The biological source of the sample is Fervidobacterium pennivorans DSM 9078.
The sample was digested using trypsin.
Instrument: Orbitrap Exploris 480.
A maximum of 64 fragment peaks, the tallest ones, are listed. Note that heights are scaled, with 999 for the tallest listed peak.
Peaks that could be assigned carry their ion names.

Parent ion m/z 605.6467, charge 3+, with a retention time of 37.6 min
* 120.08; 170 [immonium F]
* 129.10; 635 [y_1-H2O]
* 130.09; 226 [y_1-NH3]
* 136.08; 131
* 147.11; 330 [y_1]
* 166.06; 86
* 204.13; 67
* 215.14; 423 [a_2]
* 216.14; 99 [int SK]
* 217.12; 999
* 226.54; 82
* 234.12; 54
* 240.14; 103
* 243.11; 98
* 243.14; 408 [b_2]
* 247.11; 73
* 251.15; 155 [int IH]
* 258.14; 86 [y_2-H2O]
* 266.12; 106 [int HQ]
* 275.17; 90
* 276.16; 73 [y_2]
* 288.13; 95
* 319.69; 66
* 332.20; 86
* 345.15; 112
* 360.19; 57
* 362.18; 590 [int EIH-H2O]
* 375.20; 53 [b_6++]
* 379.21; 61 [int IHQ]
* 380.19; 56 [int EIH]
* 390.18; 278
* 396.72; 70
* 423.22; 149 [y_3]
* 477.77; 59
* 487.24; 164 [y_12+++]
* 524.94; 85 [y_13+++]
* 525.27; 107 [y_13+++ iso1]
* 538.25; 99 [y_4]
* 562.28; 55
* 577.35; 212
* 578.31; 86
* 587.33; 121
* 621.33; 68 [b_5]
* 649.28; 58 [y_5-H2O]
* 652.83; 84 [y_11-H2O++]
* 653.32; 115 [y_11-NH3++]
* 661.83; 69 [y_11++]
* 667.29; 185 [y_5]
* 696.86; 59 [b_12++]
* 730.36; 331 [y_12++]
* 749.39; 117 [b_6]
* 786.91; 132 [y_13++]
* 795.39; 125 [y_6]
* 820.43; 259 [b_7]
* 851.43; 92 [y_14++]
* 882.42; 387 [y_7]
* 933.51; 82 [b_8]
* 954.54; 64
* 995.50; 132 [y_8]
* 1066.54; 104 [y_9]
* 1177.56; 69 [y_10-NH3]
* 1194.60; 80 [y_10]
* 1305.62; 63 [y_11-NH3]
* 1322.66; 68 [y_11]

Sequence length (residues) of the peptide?
Its length is 15 residues.

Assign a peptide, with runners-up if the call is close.
#1 LEIHQQALSKEDFEK | very high, 99%